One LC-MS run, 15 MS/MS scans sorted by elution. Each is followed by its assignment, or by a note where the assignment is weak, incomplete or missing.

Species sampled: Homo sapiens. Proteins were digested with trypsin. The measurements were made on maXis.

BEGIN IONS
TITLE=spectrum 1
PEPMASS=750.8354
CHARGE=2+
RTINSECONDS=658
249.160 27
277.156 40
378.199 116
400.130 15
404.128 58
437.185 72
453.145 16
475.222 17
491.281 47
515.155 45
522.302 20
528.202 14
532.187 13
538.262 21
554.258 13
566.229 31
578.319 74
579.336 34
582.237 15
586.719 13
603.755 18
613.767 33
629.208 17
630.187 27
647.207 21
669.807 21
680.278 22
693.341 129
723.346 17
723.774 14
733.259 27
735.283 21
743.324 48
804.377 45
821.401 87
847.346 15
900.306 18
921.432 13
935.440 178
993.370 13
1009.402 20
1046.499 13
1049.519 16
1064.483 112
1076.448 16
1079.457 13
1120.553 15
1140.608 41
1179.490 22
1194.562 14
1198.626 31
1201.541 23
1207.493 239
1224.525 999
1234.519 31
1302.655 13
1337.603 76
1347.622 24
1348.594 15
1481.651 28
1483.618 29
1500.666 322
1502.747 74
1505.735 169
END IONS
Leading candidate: no confident match
Precursor neutral mass: 1499.656 Da

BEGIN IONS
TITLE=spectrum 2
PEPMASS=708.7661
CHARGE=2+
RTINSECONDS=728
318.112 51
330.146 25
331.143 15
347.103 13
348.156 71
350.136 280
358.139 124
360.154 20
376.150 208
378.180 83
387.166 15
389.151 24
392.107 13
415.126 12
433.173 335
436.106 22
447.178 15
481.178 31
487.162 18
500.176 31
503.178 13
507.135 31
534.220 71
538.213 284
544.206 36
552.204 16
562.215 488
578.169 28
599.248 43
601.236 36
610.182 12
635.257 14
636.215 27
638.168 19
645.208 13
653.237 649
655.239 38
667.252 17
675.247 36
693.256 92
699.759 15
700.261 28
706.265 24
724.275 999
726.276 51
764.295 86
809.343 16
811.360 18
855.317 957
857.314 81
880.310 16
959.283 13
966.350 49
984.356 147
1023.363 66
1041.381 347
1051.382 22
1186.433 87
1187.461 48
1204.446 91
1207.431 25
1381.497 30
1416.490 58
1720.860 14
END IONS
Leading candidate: ET(-h2o)YGEMADC(cam)C(cam)AK (55%); or E(-h2o)TYGEMADC(cam)C(cam)AK (35%)
Precursor neutral mass: 1415.518 Da
Assignments, taking the likeliest candidate: [(318.112, "int. GEM"), (347.103, "int. ADC(cam)"), (348.156, "a3"), (350.136, "int. YGE"), (358.139, "b3-H2O"), (376.150, "b3"), (378.180, "y3"), (389.151, "int. GEMA"), (392.107, "int. C(cam)C(cam)A"), (433.173, "b4"), (481.178, "int. YGEM"), (507.135, "int. ADC(cam)C(cam)"), (534.220, "a5"), (538.213, "y4"), (544.206, "b5-H2O"), (562.215, "b5"), (636.215, "y5-NH3"), (653.237, "y5"), (675.247, "b6-H2O"), (693.256, "b6"), (699.759, "prec-H2O++"), (700.261, "prec-NH3++"), (706.265, "y6-H2O"), (724.275, "y6"), (764.295, "b7"), (855.317, "y7"), (966.350, "y8-H2O"), (984.356, "y8"), (1023.363, "y9-H2O"), (1041.381, "y9"), (1186.433, "y10-H2O"), (1204.446, "y10")]

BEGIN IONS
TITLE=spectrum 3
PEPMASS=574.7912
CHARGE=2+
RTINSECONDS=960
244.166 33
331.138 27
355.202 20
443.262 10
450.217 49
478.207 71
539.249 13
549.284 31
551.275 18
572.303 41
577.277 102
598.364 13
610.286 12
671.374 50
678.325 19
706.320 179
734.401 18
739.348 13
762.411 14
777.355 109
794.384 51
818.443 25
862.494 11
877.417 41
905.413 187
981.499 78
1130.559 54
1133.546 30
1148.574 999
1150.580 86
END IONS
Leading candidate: no confident match
Precursor neutral mass: 1147.568 Da

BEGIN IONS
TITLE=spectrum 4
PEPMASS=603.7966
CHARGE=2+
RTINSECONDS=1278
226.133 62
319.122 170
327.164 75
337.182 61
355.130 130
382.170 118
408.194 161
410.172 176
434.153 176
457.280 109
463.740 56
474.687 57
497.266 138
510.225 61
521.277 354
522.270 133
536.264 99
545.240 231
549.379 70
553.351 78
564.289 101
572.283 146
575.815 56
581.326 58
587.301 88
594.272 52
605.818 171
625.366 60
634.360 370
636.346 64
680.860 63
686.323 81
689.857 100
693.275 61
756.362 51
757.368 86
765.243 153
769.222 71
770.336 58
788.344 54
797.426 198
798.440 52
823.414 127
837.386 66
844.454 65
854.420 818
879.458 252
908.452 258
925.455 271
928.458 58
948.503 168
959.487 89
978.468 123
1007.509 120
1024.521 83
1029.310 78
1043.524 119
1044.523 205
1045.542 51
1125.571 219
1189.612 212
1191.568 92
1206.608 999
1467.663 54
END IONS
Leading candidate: YYT(-h2o)YLIM(ox)NK (85%)
PTMs: dehydration on T3 and oxidation on M7 | Theoretical neutral mass: 1205.5791 Da | Bond coverage: 5 of 8 | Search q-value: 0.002 | Precursor neutral mass: 1205.579 Da
Assignments: [(382.170, "a3"), (408.194, "y3"), (410.172, "b3"), (457.280, "y4-CH4SO"), (521.277, "y4"), (522.270, "y8++"), (634.360, "y5"), (686.323, "b5"), (797.426, "y6"), (1043.524, "y8")]

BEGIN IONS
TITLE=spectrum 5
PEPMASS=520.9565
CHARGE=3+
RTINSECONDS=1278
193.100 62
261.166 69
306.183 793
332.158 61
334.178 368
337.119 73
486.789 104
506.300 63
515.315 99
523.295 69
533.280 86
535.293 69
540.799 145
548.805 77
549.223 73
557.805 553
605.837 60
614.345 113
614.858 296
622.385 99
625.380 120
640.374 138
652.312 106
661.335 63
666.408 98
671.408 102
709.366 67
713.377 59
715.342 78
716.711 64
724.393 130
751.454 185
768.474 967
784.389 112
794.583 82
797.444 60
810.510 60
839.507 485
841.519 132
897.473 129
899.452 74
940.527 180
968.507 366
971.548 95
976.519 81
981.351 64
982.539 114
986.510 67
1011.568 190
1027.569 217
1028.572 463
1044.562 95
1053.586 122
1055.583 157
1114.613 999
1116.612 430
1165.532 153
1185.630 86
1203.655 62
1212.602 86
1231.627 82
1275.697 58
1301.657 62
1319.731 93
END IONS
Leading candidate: unidentified
Precursor neutral mass: 1559.848 Da

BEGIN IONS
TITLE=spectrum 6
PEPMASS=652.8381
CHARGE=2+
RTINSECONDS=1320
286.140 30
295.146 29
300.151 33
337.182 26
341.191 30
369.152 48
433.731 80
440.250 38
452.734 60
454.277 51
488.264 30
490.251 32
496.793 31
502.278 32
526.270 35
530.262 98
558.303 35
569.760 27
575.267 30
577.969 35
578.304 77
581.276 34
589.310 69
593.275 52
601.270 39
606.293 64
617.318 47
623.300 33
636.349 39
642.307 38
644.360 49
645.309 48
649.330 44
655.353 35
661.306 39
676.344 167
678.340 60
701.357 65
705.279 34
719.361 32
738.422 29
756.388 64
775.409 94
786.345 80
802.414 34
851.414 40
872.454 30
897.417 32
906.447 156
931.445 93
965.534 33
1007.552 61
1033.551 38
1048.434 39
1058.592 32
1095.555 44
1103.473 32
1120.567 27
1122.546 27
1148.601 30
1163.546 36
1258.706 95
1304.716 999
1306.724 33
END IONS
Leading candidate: ALDVMVSTFH(cam)K (70%)
Precursor neutral mass: 1303.662 Da
Assignments: [(300.151, "b3"), (341.191, "y2"), (488.264, "y3"), (530.262, "b5"), (589.310, "y4"), (617.318, "y10++"), (676.344, "y5"), (775.409, "y6"), (906.447, "y7"), (1120.567, "y9")]

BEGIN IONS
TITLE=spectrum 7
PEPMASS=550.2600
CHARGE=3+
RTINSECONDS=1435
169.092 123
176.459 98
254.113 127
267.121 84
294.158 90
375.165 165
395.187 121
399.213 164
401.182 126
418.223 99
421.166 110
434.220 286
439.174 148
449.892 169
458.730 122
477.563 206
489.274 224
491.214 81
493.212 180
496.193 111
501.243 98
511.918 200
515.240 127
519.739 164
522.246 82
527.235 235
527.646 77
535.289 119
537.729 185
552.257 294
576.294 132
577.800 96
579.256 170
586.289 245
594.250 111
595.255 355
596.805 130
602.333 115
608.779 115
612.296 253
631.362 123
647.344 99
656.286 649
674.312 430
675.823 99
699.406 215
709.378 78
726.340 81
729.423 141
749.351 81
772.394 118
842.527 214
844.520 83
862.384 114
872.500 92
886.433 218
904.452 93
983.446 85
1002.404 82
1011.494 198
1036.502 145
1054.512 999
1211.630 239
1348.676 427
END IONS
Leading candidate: DWHGVPGQVD(-h2o)AAMAGR (40%)
Precursor neutral mass: 1647.758 Da
Assignments: [(294.158, "int. HGV"), (375.165, "b7++"), (421.166, "b3-H2O"), (434.220, "y4"), (439.174, "b3"), (449.892, "y14+++"), (496.193, "b4"), (511.918, "y15+++"), (576.294, "y6"), (595.255, "b5"), (596.805, "y13-H2O++"), (656.286, "y7-NH3"), (674.312, "b6-H2O"), (749.351, "b7"), (1036.502, "y11-H2O"), (1054.512, "y11")]

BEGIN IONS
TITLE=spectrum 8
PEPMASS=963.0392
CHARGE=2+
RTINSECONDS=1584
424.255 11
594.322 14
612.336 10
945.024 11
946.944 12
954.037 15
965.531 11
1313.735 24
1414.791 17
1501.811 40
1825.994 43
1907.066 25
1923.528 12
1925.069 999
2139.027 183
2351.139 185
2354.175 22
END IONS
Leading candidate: VPQVSTPTLVEVSRN(deam)LGK (50%)
Precursor neutral mass: 1924.064 Da
Assignments: [(424.255, "b4"), (594.322, "b6-H2O"), (612.336, "b6"), (954.037, "prec-H2O++"), (1313.735, "y12"), (1414.791, "y13"), (1501.811, "y14"), (1825.994, "y17"), (1925.069, "prec")]

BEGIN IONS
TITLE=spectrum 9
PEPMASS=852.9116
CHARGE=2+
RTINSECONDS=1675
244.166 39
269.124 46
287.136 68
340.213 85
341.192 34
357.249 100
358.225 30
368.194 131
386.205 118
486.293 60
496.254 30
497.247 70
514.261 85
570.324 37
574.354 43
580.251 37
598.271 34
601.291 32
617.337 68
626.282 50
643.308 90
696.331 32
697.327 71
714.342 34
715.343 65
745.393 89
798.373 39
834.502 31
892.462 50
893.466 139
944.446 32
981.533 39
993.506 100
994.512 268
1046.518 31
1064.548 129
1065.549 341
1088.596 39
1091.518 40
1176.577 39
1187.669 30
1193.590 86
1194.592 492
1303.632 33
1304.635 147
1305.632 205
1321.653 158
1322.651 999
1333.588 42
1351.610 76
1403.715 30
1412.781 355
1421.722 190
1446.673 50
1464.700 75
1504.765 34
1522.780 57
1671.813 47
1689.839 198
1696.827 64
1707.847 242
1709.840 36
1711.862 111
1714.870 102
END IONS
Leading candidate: ANTVQEAT(-h2o)FQM(ox)ELPK (35%)
Precursor neutral mass: 1703.809 Da
Assignments: [(244.166, "y2"), (269.124, "b3-H2O"), (287.136, "b3"), (357.249, "y3"), (368.194, "b4-H2O"), (386.205, "b4"), (486.293, "y4"), (496.254, "y8++"), (514.261, "b5"), (626.282, "b6-NH3"), (643.308, "b6"), (696.331, "b7-H2O"), (697.327, "b7-NH3"), (714.342, "b7"), (944.446, "b9")]

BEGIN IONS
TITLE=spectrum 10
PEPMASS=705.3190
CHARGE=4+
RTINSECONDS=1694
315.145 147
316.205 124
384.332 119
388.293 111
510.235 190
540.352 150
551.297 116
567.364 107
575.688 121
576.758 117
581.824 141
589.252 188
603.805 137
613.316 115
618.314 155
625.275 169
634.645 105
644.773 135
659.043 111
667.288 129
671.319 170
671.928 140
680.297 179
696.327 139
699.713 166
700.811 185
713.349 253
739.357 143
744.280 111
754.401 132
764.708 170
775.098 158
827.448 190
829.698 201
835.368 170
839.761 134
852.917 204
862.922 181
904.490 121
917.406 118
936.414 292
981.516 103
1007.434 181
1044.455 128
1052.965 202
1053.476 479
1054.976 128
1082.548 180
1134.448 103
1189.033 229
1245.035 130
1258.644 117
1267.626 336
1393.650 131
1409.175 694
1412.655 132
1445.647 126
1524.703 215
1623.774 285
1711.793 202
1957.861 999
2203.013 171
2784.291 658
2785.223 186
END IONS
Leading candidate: unknown
Precursor neutral mass: 2817.247 Da

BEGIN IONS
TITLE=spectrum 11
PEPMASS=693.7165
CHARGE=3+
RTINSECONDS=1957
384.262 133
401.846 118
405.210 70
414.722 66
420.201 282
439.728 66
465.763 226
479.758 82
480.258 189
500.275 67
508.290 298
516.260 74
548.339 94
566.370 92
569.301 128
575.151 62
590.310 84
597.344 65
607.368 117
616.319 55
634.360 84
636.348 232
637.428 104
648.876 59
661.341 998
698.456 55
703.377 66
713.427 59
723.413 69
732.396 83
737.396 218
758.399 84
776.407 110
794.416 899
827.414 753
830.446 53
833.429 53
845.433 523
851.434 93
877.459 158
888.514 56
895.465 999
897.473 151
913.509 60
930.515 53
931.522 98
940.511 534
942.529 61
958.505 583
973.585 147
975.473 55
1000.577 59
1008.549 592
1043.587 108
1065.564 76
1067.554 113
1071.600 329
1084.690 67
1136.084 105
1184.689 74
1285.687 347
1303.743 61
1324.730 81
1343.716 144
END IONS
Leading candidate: GPH(cam)ALGAPSLLLTGTQLYGR (40%); or (cam)-GPHALGAPSLLLTGTQLYGR (35%)
Precursor neutral mass: 2078.128 Da
Assignments, taking the likeliest candidate: [(420.201, "b4"), (439.728, "y8-NH3++"), (479.758, "b10++"), (508.290, "y4"), (590.310, "b6"), (634.360, "b13-H2O++"), (636.348, "y5"), (661.341, "b7"), (737.396, "y6"), (758.399, "b8"), (776.407, "y7-H2O"), (794.416, "y7"), (827.414, "b9-H2O"), (845.433, "b9"), (877.459, "y8-H2O"), (895.465, "y8"), (930.515, "a10"), (940.511, "b10-H2O"), (958.505, "b10"), (1008.549, "y9"), (1071.600, "b11"), (1184.689, "b12"), (1303.743, "y12-H2O"), (1324.730, "b14-H2O")]

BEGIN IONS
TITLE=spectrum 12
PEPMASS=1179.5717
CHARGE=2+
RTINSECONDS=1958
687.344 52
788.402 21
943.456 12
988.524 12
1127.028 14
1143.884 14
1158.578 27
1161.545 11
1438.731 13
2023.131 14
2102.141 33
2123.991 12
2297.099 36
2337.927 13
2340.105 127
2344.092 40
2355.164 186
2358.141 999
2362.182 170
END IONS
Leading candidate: (carb)-QSNNKYAASSYLSLTPEQWK (35%)
Precursor neutral mass: 2357.129 Da
Assignments: [(687.344, "y5"), (788.402, "y6"), (988.524, "y8"), (1438.731, "y12"), (2358.141, "prec")]

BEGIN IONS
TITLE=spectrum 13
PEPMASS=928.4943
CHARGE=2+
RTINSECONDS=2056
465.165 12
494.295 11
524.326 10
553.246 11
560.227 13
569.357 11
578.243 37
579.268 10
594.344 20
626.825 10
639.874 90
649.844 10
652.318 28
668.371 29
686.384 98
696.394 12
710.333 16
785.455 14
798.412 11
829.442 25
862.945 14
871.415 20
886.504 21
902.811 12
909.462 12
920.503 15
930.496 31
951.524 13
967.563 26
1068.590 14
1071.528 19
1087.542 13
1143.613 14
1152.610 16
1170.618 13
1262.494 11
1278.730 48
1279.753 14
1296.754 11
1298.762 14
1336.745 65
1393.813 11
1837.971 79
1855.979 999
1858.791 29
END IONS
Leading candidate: LFDSDPIT(-h2o)VTVPVEVSR (25%); or LFDSDPITVT(-h2o)VPVEVSR (10%)
Precursor neutral mass: 1854.974 Da
Assignments, taking the likeliest candidate: [(494.295, "int. PIT(-h2o)VT"), (560.227, "b5-H2O"), (578.243, "b5"), (639.874, "y12++"), (668.371, "y6-H2O"), (686.384, "y6"), (785.455, "y7"), (798.412, "y15++"), (862.945, "y16-H2O++"), (871.415, "b8"), (886.504, "y8"), (967.563, "y9-H2O"), (1068.590, "y10"), (1071.528, "b10"), (1152.610, "b11-H2O"), (1170.618, "b11"), (1278.730, "y12"), (1855.979, "prec")]

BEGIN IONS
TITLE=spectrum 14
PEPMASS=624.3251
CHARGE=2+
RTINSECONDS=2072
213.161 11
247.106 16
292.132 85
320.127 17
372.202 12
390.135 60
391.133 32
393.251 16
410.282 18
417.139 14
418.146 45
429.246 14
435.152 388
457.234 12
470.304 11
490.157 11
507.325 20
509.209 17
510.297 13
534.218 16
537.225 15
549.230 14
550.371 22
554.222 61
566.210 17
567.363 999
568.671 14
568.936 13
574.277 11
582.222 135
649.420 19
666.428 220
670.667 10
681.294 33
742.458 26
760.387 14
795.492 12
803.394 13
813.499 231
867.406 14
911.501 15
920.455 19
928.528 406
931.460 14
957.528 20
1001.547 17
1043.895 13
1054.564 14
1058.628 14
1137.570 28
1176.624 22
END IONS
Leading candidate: (cam)-DFDFVPPVVR (60%); or D(cam)FDFVPPVVR (10%)
Precursor neutral mass: 1246.636 Da
Assignments, taking the likeliest candidate: [(292.132, "a2"), (320.127, "b2"), (393.251, "int. VPPV"), (417.139, "b3-H2O"), (435.152, "b3"), (470.304, "y4"), (554.222, "a4"), (567.363, "y5"), (582.222, "b4"), (666.428, "y6"), (681.294, "b5"), (813.499, "y7"), (911.501, "y8-NH3"), (928.528, "y8")]

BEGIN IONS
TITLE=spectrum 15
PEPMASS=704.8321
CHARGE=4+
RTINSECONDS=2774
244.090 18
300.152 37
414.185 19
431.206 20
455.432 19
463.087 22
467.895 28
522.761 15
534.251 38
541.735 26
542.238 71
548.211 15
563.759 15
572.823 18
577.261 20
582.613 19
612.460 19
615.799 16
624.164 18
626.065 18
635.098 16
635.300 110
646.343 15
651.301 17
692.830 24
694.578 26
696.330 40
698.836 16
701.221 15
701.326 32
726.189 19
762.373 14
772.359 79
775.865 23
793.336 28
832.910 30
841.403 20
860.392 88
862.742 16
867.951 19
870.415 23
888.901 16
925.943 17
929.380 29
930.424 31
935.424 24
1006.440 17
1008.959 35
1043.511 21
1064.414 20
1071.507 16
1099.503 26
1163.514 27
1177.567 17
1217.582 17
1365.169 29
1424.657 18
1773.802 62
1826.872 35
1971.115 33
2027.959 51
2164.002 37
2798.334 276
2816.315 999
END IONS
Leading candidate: STQDTVIALDALSAYWIASHTTEER plus a potassium ion in place of a proton (+37.956 Da), site not determined (40%)
Precursor neutral mass: 2815.299 Da
Assignments: [(534.251, "y4"), (635.300, "y5"), (772.359, "y6"), (775.865, "y13++"), (930.424, "y8"), (1043.511, "y9"), (1424.657, "b14"), (1773.802, "b16"), (2164.002, "b20-H2O"), (2816.315, "prec")]